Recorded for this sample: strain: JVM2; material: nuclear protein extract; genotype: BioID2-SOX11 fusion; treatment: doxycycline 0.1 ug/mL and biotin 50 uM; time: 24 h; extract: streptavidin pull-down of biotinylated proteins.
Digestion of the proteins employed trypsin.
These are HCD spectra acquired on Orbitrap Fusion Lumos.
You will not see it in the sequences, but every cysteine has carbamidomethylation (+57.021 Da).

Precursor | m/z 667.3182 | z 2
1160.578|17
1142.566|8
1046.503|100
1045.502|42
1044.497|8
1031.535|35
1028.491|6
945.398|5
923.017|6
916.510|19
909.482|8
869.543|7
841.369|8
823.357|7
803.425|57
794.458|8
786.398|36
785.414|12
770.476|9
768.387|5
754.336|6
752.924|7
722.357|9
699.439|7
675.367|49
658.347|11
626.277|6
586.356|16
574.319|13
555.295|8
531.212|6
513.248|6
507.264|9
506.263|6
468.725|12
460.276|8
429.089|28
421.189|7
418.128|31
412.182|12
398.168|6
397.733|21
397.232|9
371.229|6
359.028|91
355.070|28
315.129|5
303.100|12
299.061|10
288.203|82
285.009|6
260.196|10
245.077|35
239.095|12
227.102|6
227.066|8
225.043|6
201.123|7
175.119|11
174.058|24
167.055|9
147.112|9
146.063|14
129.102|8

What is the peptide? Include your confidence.
1) [Acetyl]-MEDIQTNAELK: confident

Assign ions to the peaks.
147.112: y1
260.196: y2
460.276: y4
574.319: y5
675.367: y6
803.425: y7
916.510: y8
1031.535: y9
1160.578: y10
174.058: b1
303.100: b2
418.128: b3
531.212: b4
945.398: b8
129.102: y1-H2O
371.229: y3-H2O
658.347: y6-NH3
785.414: y7-H2O
786.398: y7-NH3
507.264: y9-H2O^2+
1142.566: y10-H2O
146.063: a1
315.129: internal NAE

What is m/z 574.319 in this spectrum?
Identity of m/z 574.319: y5 - the last 5 residues (NAELK), charge 1+.

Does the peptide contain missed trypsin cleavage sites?
None present.

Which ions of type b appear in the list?
b1, b2, b3, b4 and b8.